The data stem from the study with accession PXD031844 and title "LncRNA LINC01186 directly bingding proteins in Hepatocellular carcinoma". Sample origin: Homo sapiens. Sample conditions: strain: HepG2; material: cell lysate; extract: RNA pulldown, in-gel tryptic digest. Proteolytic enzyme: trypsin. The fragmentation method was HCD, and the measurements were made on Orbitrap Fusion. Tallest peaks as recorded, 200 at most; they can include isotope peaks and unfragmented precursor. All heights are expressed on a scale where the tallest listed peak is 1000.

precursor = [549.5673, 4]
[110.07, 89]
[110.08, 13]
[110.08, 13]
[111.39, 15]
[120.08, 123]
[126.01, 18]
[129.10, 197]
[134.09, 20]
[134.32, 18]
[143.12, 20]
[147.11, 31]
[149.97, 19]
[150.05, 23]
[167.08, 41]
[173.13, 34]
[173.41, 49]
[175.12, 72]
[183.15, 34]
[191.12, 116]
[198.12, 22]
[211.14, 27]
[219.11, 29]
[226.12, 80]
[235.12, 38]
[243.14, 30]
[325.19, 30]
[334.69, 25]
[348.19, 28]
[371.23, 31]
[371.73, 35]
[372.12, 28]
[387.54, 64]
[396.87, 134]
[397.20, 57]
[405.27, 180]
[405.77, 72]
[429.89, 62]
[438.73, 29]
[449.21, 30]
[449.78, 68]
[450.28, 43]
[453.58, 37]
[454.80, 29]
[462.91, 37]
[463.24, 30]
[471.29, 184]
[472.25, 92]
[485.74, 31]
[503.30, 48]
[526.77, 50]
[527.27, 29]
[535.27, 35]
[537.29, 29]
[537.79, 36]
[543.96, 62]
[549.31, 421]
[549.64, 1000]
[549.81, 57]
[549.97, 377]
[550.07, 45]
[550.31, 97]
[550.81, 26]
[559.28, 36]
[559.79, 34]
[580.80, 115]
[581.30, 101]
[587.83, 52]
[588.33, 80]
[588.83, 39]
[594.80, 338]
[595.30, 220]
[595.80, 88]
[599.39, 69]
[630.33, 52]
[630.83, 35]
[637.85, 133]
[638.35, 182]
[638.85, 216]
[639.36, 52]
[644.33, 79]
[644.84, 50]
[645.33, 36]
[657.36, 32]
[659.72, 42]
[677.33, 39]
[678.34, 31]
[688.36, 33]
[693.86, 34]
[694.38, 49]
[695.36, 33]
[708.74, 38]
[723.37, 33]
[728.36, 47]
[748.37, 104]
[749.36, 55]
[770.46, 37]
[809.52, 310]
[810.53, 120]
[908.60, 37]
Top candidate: AFNKPHLAN[Deamidated]GHVVPIKPQVK
Assignment confidence: medium
Labelled peaks:
147.11 y1+
471.29 y4+
599.39 y5+
809.52 y7+
405.27 y7++
908.60 y8+
454.80 y8++
659.72 y18+++
708.74 y19+++
219.11 b2+
695.36 b6+
348.19 b6++
594.80 b11++
396.87 b11+++
644.33 b12++
429.89 b12+++
693.86 b13++
462.91 b13+++
129.10 y1-H2O+
191.12 a2+
183.15 PI-CO internal
198.12 PQ-CO internal
211.14 PI internal
226.12 PQ internal
235.12 PH internal
243.14 NK internal
325.19 PQV internal
110.07 immonium H
120.08 immonium F
397.20 b11+++ M+1
405.77 y7++ M+1
463.24 b13+++ M+1
595.30 b11++ M+1
595.80 b11++ M+2
644.84 b12++ M+1
810.53 y7+ M+1